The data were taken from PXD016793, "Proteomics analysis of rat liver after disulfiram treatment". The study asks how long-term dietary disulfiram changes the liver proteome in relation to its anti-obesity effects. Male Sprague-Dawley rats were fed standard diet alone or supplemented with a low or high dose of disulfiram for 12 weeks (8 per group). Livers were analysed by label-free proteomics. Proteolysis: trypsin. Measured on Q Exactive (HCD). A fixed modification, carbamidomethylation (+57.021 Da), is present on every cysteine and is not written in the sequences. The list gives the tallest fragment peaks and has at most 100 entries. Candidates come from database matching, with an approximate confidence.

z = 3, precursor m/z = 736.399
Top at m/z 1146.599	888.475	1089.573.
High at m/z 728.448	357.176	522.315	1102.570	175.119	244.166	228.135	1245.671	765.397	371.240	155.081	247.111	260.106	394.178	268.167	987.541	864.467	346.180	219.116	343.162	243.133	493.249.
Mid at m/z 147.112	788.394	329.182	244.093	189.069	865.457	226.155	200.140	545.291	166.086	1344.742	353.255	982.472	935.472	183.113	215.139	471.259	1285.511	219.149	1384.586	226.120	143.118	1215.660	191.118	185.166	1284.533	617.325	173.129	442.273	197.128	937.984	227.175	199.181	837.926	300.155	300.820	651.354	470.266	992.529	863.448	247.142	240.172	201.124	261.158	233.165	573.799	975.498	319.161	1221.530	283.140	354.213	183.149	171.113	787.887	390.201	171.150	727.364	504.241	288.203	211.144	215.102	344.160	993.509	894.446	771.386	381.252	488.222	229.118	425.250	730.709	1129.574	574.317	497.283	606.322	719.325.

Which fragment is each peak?
- y1, 175.119
- a3, 200.140
- b3, 228.135
- internal GPQ, 283.140
- y2, 288.203
- internal GIE, 300.155
- a4, 329.182
- internal VNE, 343.162
- internal VM[+15.9949]V, 346.180
- b4, 357.176
- internal EIF, 390.201
- internal FVM[+15.9949], 394.178
- b5, 470.266
- internal FVM[+15.9949]V, 493.249
- y4, 522.315
- y9^2+, 545.291
- y10^2+, 573.799
- b6, 617.325
- y5, 651.354
- prec-NH3^3+, 730.709
- y6, 765.397
- y7, 864.467
- y8-NH3, 975.498
- y8, 992.529
- y9, 1089.573
- y10-NH3, 1129.574
- y10, 1146.599
- b12, 1215.660
- y11, 1245.671
- y12, 1344.742

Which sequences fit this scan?
GGIEIFVM[+15.9949]VVGPQVNEPHIR
Posterior probability: 0.90
Other contenders: n/a

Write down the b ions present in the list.
b3, b4, b5, b6 and b12.

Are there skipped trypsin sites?
Count: 0.